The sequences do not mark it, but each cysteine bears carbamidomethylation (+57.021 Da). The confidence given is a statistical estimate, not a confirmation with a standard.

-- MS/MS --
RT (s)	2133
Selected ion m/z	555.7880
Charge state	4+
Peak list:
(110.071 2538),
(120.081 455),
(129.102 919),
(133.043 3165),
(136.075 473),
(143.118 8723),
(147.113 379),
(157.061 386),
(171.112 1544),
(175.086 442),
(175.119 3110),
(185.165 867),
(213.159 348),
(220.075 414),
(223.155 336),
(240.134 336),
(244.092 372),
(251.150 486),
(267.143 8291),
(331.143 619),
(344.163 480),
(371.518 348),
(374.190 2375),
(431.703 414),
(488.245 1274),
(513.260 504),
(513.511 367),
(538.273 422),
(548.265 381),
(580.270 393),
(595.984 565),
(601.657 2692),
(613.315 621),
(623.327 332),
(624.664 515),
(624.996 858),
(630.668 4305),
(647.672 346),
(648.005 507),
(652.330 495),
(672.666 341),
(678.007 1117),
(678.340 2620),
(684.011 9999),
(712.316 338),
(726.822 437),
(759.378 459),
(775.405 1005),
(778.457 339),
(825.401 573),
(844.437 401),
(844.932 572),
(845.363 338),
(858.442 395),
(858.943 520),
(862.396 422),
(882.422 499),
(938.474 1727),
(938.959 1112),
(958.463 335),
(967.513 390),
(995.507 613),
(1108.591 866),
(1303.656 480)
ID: GLCSPRPNILHLDVDSRDR
Confidence in the match: 0.99
PTMs: only the fixed ones | Theoretical neutral mass: 2219.1229 Da | Protein match: Integrin alpha-7 (ITGA7, Q13683) | Position in protein: 937-955 | Taxon: Homo sapiens | Order not fixed by the main ion series: G1-L2, P5-R6, P7-N8, V14-D15, S16-D18
Marked peaks:
110.071 Imm-H
133.043 Imm-C(cam)
143.118 a2
171.112 b2
175.119 y1
223.155 int. LH-CO
251.150 int. LH
267.143 y4++
331.143 b3
371.518 y9+++
374.190 y6++
431.703 y7++
488.245 y8++
513.260 y17++++
513.511 y17++++ isotope
548.265 y9-NH3++
601.657 y15+++
613.315 y10++
623.327 b11++
630.668 y16+++
684.011 y17+++
775.405 y13++
844.437 b15++
844.932 b15++ isotope
862.396 y7
882.422 b8
958.463 y8-NH3
967.513 a9
995.507 b9
1108.591 b10

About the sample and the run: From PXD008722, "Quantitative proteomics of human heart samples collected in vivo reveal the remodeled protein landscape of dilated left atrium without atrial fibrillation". Origin (species): Homo sapiens. Sample conditions: material: right atrium biopsy; clinical group: mitral valve regurgitation; fraction: 11. Cleavage enzyme: trypsin. Instrument and fragmentation method: Q Exactive, HCD.